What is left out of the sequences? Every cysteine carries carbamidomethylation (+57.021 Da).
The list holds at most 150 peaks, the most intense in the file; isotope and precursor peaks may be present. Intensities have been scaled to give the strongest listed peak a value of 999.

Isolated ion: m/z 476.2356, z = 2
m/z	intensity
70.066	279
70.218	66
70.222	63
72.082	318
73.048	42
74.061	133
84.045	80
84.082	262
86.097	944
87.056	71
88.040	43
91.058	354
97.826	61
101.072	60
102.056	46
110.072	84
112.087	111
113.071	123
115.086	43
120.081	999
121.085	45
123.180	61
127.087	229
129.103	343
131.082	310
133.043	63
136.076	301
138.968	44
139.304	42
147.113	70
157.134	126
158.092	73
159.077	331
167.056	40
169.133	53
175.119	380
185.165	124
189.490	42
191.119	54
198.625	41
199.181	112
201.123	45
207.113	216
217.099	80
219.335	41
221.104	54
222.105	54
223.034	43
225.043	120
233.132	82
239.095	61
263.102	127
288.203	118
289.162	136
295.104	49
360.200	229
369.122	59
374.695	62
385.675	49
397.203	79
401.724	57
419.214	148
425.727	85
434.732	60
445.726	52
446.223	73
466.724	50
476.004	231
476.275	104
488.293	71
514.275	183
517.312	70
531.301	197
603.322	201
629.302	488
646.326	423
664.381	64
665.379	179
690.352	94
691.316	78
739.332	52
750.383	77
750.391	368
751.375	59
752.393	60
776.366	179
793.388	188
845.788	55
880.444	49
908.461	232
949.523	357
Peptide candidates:
1) ASFDK[Carbamyl]ANR (strong, 90%)
PTMs: carbamylation on K5 | Error: -0.4 ppm | Intensity explained: 33% | Bonds covered: 6 of 7 | Source protein: 2-dehydro-3-deoxyphosphooctonate aldolase (kdsA, Q9ZFK4) | Residues: 56-63 | Taxon: Pseudomonas aeruginosa | Order not shown by the fragments: A1-S2
Identified fragments:
m/z 175.119: y1
m/z 289.162: y2
m/z 360.200: y3
m/z 531.301: y4
m/z 646.326: y5
m/z 793.388: y6
m/z 397.203: y6++
m/z 159.077: b2
m/z 158.092: y1-NH3
m/z 514.275: y4-NH3
m/z 629.302: y5-NH3
m/z 776.366: y6-NH3
m/z 131.082: a2
m/z 87.056: imm N
m/z 88.040: imm D
m/z 112.087: imm R-NH3
m/z 120.081: imm F
m/z 121.085: imm F iso1

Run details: Species: Pseudomonas aeruginosa BWHPSA046. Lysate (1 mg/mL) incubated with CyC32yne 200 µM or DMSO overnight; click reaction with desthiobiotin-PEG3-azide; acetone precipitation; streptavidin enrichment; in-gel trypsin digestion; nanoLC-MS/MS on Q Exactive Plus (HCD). Sample details: strain: PAO1; material: total cell lysate; extract: streptavidin enrichment of desthiobiotin-clicked proteins. Digestion protease: trypsin. The spectra were recorded on Q Exactive Plus. Where isotope peaks gave a fragment's charge, it was converted to its singly charged m/z.